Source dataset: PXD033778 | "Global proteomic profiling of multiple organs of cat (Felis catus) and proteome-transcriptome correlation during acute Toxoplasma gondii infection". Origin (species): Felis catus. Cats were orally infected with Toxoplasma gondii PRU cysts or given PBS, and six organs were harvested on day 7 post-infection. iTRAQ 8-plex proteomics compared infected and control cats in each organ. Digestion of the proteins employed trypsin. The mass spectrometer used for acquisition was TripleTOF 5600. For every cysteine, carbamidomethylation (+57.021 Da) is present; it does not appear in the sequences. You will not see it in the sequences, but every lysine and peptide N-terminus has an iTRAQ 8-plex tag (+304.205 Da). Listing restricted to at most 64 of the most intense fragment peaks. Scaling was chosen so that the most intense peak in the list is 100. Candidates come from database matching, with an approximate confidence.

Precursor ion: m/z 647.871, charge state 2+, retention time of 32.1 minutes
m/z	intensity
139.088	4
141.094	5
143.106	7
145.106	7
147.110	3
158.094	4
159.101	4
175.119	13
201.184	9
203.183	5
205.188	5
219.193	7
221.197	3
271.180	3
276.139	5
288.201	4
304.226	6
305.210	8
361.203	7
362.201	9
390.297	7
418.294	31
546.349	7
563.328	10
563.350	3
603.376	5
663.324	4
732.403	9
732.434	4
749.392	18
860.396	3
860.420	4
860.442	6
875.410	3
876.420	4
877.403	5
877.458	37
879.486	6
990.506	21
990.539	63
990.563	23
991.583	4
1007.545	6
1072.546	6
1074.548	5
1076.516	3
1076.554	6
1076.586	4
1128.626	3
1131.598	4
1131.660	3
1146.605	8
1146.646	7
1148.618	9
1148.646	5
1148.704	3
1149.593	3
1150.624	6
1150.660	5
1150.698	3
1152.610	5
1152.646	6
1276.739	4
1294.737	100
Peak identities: y1-NH3 = 158.094 | y1 = 175.119 | y2-NH3 = 271.180 | y2 = 288.201 | cleaved tag = 305.210 | a1 = 390.297 | b1 = 418.294 | b2 = 546.349 | y4 = 563.328 | b3 = 603.376 | y6 = 749.392 | y7-NH3 = 860.420 | y7 = 877.458 | b5 = 879.486 | b6-NH3 = 990.506 | b6 = 1007.545 | p = 1294.737
Plausible peptides: {"LQGEFQLR": "99%"}
Modifications: only the fixed ones
Theoretical neutral mass: 1293.7348 Da
Intensity explained: 48%
Cleavages seen: 7 of 7
Organism: Felis catus